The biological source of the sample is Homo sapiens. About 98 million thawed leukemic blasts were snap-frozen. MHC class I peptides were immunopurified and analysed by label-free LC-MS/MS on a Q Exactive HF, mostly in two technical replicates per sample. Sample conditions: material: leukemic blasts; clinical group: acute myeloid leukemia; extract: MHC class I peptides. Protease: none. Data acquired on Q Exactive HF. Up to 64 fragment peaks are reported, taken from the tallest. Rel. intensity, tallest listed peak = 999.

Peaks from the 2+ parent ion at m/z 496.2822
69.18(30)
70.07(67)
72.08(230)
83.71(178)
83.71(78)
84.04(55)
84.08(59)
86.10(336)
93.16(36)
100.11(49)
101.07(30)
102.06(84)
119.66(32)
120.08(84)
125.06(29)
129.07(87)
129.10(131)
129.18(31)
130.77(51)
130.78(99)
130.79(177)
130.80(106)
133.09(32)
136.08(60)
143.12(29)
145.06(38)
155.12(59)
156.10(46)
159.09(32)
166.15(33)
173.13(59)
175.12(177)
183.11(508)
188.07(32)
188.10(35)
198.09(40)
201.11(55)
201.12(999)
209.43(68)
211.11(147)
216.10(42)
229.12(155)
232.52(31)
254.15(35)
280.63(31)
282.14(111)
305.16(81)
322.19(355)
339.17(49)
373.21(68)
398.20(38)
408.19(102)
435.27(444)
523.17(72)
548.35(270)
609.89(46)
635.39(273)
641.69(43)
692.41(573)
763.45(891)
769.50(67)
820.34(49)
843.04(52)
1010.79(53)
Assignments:
175.12 → y1 +R
322.19 → y2 +F
435.27 → y3 +I
548.35 → y4 +L
635.39 → y5 +S
692.41 → y6 +G
763.45 → y7 +A
229.12 → b2 +EV
305.16 → y2-NH3
211.11 → b2-H2O
282.14 → b3-H2O
339.17 → b4-H2O
102.06 → a1
201.12 → a2
101.07 → int(AG-CO)
129.07 → int(AG)
145.06 → int(GS)
198.09 → int(AGS-H2O)
216.10 → int(AGS)
72.08 → immonium V
84.04 → immonium E-H2O
86.10 → immonium L/I
120.08 → immonium F
What it could be: {"EVAGSLIFR": "high, 99%"}
Formula: C45H74N12O13 | Mass error: +0.0 ppm | Explained intensity: 66% | Backbone bonds with an ion: 7 of 8 | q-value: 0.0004 | Protein's organism: Homo sapiens | Residues whose order the peaks leave open: E1-V2